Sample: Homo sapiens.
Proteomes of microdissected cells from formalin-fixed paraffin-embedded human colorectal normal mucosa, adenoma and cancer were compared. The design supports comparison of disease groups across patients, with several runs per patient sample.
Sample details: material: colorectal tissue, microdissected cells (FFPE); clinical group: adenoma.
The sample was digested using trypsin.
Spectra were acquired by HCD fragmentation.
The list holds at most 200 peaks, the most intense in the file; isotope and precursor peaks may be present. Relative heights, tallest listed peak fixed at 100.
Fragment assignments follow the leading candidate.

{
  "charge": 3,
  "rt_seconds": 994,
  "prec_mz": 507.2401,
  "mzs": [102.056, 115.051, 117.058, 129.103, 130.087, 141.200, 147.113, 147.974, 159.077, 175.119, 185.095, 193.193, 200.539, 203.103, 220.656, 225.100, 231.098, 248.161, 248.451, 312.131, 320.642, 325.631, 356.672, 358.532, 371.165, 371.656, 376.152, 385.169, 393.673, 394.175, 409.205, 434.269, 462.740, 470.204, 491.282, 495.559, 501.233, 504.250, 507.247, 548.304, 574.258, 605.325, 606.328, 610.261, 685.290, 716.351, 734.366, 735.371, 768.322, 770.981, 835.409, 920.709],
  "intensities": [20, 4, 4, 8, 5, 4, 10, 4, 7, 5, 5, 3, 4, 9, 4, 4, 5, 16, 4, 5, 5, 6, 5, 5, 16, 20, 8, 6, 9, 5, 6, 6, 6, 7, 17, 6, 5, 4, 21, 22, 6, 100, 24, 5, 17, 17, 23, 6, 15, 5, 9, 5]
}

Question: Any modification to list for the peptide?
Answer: Yes, the peptide has deamidation on Q9.

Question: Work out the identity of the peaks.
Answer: 147.113 y1, 248.161 y2, 491.282 y5, 548.304 y6, 605.325 y7, 734.366 y8, 835.409 y9, 159.077 b2, 470.204 b5, 685.290 b7, 393.673 b8^2+, 129.103 y1-H2O, 130.087 y1-NH3, 716.351 y8-H2O, 409.205 y9-H2O^2+, 768.322 b8-H2O, 501.233 precursor-H2O^3+, 115.051 internal GG, 203.103 internal TQ(+0.98)-CO, 225.100 internal SH, 231.098 internal TQ(+0.98), 312.131 internal SSH, 394.175 b8^2+ 13C, 606.328 y7 13C, 735.371 y8 13C

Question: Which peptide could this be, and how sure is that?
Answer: ASSHSSQTQ(+0.98)GGGSVTK
Confidence: almost certain